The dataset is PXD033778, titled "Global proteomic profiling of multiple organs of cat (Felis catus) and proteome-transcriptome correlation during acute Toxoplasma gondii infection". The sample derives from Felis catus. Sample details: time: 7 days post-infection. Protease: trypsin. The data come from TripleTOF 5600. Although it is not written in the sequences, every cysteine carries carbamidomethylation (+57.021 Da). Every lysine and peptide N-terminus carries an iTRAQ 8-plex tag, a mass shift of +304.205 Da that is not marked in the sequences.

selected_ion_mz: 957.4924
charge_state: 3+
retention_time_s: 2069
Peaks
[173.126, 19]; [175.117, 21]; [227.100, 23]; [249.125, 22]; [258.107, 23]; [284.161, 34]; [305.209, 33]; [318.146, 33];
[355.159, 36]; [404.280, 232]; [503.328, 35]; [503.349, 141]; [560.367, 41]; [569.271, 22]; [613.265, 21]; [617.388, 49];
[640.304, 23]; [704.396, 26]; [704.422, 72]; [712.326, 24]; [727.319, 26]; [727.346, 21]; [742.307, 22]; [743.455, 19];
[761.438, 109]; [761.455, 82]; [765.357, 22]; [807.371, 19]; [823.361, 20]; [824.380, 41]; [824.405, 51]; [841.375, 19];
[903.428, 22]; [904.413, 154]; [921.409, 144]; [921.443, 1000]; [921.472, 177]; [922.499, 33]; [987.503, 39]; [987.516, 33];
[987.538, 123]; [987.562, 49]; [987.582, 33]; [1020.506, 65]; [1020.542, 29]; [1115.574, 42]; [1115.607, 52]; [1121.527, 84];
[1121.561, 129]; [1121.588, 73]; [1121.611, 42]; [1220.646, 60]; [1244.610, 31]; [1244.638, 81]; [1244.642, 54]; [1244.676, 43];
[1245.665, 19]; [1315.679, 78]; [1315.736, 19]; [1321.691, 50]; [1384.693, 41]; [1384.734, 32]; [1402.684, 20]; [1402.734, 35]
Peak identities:
* 175.12 = y1 +R
* 569.27 = y5
* 640.30 = y6 +A
* 727.35 = y7 +S
* 824.38 = y8 +P
* 921.44 = y9 +P
* 1020.51 = y10 +V
* 1121.56 = y11 +T
* 1220.65 = y12 +V
* 1321.69 = y13 +T
* 404.28 = b1 +V
* 503.35 = b2 +V
* 560.37 = b3 +G
* 617.39 = b4 +G
* 704.42 = b5 +S
* 761.44 = b6 +G
* 987.54 = b8 +PE
* 1115.61 = b9 +Q
* 1244.64 = b10 +E
* 1315.68 = b11 +A
* 1402.73 = b12 +S
* 807.37 = y8-NH3
* 903.43 = y9-H2O
* 904.41 = y9-NH3
* 1384.69 = b12-H2O
* 227.10 = int PE
* 249.13 = int FT
* 258.11 = int EQ
* 355.16 = int PEQ
* 305.21 = intact tag
Sequence: VVGGSGPEQEASFTVTVPPSAGSSYR, probability 99%
Precursor error: +5.3 ppm; Intensity explained: 65%; Bond coverage: 21 of 25; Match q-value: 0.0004; Protein's organism: Felis catus; Stretches of unproven order: P7-E8, G22-Y25